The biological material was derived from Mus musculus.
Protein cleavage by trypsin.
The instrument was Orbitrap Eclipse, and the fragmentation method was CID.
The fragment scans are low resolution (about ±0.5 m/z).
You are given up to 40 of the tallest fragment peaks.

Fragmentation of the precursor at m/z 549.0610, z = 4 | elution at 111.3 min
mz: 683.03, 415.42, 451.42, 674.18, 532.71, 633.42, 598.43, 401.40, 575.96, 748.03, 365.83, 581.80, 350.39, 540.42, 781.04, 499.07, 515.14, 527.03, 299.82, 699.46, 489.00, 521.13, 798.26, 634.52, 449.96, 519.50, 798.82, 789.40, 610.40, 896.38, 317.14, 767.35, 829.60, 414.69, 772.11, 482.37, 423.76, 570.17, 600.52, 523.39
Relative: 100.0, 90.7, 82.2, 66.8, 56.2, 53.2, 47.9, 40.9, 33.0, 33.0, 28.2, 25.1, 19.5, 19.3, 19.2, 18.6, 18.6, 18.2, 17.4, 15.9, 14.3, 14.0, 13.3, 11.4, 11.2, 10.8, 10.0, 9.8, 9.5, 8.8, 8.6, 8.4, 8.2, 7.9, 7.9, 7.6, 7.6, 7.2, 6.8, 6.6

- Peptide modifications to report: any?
  Yes, the peptide bears a TMTpro tag on the N-terminus and a TMTpro tag on K13.

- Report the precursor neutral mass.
  2192.215 Da, i.e. (m/z − 1.00728) × 4.

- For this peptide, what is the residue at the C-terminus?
  It is lysine (K).

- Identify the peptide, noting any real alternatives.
  [+304.2071]-TLNPVFNEQFTFK[+304.2071] [firm, 99%]

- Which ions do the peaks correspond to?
  451.42: y1 +K[+304.2071]
598.43: y2 +F
299.82: y2++
699.46: y3 +T
350.39: y3++
423.76: y4++ +F
683.03: y8++
781.04: y10++ +PV
519.50: b2 +[+304.2071]-TL
633.42: b3 +N
489.00: b6++ +PVF
610.40: b8++ +NE
748.03: b10++ +QF
798.82: b11++ +T
600.52: y7-H2O++
772.11: y10-H2O++
789.40: b11-H2O++
674.18: b9++ or y8-H2O++
634.52: b3 13C

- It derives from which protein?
  Synaptotagmin-1 (Syt1, P46096), residues 201 to 213.

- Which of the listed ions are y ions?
  y1, y2, y3, y4, y8 and y10.

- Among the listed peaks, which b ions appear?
  b2, b3, b6, b8, b10 and b11.